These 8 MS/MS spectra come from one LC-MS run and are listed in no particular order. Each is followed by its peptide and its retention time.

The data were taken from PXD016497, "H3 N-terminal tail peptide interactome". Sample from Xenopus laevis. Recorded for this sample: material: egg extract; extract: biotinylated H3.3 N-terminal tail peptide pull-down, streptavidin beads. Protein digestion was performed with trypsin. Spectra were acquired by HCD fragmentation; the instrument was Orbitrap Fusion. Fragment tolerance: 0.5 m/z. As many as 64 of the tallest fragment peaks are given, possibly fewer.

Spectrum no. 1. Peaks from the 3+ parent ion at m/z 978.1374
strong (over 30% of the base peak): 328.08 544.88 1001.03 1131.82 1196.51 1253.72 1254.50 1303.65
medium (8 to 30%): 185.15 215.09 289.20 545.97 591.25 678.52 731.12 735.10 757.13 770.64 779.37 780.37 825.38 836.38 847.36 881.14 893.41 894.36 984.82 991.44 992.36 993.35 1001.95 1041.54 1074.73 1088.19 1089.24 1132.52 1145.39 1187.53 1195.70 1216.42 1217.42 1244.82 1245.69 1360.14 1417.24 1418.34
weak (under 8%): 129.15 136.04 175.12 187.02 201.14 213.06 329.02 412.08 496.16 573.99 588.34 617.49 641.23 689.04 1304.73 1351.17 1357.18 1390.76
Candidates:
1) VDLVDENFSELRGEIAGPPDTPYEGGR (prob. 0.99)
Annotated peaks:
ion	m/z
y23(2+)	1253.72
y10(2+)	544.88
y22(2+)	1196.51
y21(2+)	1131.82
y19(2+)	1001.03
b3	328.08
y7	779.37
b2	215.09
y11	1145.39
y20(2+)	1074.73
y9	991.44
y6	678.52
y26(2+)	1417.24
y8	894.36
y12	1216.42
y25(2+)	1360.14
y3	289.20
y16(2+) or y23(3+)	836.38
y17(2+)	893.41
a2	187.02
imm Y	136.04
y9(2+)	496.16
y1	175.12
Retention time: 82.9 min

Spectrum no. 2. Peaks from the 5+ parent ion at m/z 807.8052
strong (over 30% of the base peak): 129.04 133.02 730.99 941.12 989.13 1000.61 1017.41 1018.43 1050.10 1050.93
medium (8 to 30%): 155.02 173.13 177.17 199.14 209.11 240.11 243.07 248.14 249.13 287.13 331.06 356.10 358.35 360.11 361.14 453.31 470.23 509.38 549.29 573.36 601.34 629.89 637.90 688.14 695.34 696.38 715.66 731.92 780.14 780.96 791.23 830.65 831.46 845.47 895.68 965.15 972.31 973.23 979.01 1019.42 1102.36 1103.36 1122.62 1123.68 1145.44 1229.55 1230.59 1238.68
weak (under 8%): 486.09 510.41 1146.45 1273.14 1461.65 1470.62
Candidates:
1) AHFNMDESGLLTLDRVEAVFETVADEKPELESTLTK (prob. 0.99)
Annotated peaks:
ion	m/z
y9	1017.41
y13(2+)	730.99
y25(3+)	941.12
b18(2+)	1000.61
y1-H2O	129.04
b19(2+)	1050.10
b9	989.13
b10	1102.36
b17(2+)	965.15
b2	209.11
y16(2+)	895.68
y11(2+)	637.90
b9-NH3	972.31
y2	248.14
b10 13C	1103.36
y12(2+)	695.34
b3	356.10
b22-H2O(2+)	1229.55
y10	1145.44
b4	470.23
y7	791.23
y3	361.14
b20(2+)	1123.68
y5	549.29
b22(2+)	1238.68
b5	601.34
y9(2+)	509.38
a6	688.14
b9-H2O(2+)	486.09
y10 13C	1146.45
Retention time: 108.1 min

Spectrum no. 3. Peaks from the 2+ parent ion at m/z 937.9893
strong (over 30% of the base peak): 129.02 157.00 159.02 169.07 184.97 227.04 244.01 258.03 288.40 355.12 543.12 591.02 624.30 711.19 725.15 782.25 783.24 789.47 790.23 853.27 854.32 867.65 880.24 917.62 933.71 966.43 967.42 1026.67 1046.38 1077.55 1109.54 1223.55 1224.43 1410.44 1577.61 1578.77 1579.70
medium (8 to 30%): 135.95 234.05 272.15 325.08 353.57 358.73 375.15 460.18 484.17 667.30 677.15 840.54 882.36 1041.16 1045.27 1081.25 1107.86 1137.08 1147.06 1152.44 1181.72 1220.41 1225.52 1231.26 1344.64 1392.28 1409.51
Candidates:
1) ALIPAWEQLAASFQDSK (prob. 0.99)
Annotated peaks:
ion	m/z
b2	184.97
y6	711.19
y8	853.27
imm W	159.02
y1-H2O	129.02
y7	782.25
y9	966.43
y14(2+)	789.47
y5 or a6	624.30
a2	157.00
y14	1577.61
y11	1223.55
y9(2+)	484.17
y12	1409.51
y2	234.05
y4-NH3	460.18
Retention time: 101.3 min

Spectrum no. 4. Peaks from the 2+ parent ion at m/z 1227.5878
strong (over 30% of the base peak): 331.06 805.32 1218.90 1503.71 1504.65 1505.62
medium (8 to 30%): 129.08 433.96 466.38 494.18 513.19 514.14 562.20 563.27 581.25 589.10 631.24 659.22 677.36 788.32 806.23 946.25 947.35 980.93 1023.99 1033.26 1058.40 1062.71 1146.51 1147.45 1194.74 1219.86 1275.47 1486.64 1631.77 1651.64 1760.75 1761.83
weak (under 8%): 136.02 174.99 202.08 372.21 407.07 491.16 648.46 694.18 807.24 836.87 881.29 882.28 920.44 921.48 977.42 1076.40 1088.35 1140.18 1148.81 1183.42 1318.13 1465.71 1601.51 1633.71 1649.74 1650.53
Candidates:
1) SNEYSIEKPMEILDQDKQMR (prob. 0.99)
Annotated peaks:
ion	m/z
y12	1503.71
y12 13C	1504.65
y6	805.32
b3	331.06
parent-H2O(2+)	1218.90
y4	562.20
y13	1631.77
b5	581.25
y5-H2O	659.22
y14	1760.75
y16(2+)	980.93
y9	1146.51
y8	1033.26
y9 13C	1147.45
y6-NH3	788.32
y14 13C	1761.83
y10	1275.47
y5	677.36
y3	433.96
y17(2+)	1062.71
y12-NH3	1486.64
b4	494.18
imm Y	136.02
b14	1649.74
b6	694.18
y7	920.44
b2	202.08
y1	174.99
Retention time: 52.6 min

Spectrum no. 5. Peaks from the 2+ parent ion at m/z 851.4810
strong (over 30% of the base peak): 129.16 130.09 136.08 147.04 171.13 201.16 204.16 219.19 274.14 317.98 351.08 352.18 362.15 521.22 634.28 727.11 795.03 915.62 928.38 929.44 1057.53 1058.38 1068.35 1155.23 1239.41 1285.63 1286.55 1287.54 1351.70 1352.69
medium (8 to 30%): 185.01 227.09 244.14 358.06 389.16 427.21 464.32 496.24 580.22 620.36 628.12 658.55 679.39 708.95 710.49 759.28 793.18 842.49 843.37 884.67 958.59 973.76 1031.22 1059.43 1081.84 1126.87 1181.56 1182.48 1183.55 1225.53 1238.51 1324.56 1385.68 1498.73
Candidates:
1) IGDEEVGRIVIGLFGK (prob. 0.99)
Annotated peaks:
ion	m/z
y5	521.22
y15(2+)	795.03
y1	147.04
y2	204.16
b10	1068.35
y3	351.08
b13 13C	1352.69
b13	1351.70
y6	634.28
b2	171.13
y13(2+)	708.95
b14	1498.73
b11	1181.56
parent-H2O(2+)	842.49
b11 13C	1182.48
b12	1238.51
y4	464.32
Retention time: 89.0 min

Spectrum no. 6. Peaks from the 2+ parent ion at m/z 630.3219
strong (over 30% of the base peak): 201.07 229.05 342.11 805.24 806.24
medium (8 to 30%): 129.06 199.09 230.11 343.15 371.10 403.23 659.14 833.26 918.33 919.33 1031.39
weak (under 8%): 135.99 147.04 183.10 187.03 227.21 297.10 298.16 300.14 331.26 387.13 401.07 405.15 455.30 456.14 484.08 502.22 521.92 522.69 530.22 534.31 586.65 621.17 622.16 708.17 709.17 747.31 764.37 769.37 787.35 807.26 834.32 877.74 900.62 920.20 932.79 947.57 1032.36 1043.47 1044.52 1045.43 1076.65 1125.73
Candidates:
1) DLLLPSSEEEK (prob. 0.99)
Annotated peaks:
ion	m/z
y7	805.24
b2	229.05
b3	342.11
y7 13C	806.24
a2	201.07
y8	918.33
y7(2+)	403.23
y8 13C	919.33
y1-H2O	129.06
y9	1031.39
y6	708.17
y7-H2O	787.35
y1	147.04
y9 13C	1032.36
y3-H2O	387.13
y3	405.15
y6 13C	709.17
b4	455.30
Retention time: 49.4 min

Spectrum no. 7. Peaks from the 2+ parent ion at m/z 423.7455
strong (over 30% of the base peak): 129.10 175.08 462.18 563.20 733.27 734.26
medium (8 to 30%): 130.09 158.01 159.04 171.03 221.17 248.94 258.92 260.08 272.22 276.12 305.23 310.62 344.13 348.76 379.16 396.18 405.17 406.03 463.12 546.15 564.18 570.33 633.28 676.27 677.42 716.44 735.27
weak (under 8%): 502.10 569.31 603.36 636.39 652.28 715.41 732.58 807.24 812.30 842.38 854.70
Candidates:
1) LGLTWTR (prob. 0.99)
Annotated peaks:
ion	m/z
y1	175.08
y4	563.20
y6	733.27
y3	462.18
y4 13C	564.18
y1-NH3	158.01
imm W	159.04
b2	171.03
y5	676.27
y2	276.12
y4-NH3	546.15
y6-H2O	715.41
Retention time: 43.0 min

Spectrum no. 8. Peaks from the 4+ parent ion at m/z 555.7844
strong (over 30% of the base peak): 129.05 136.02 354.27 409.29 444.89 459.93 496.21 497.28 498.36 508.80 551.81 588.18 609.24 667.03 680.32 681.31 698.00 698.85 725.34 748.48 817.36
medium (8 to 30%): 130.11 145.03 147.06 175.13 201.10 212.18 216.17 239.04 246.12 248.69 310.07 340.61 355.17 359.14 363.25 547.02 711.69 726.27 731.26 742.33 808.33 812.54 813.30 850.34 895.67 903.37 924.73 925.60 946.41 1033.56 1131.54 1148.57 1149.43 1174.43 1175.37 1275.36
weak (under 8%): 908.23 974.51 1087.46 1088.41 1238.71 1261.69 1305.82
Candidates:
1) KSGVTDHYALDDTHALHLAR (prob. 0.99)
Annotated peaks:
ion	m/z
y6	680.32
y5	609.24
imm Y	136.02
y8(2+)	459.93
y12(2+)	667.03
y4	496.21
b6	588.18
y19(3+)	698.00
y7	817.36
y6 13C	681.31
y13(2+)	748.48
b7	725.34
b8(2+) or y12(3+)	444.89
y7(2+)	409.29
y1	175.13
y2	246.12
y3	359.14
y6(2+)	340.61
b7 13C	726.27
y4(2+)	248.69
y14-NH3(2+) or y14-H2O(2+)	808.33
b7(2+)	363.25
b2	216.17
y10	1148.57
y9	1033.56
y16(2+)	924.73
y17(2+)	974.51
y11	1261.69
Retention time: 16.7 min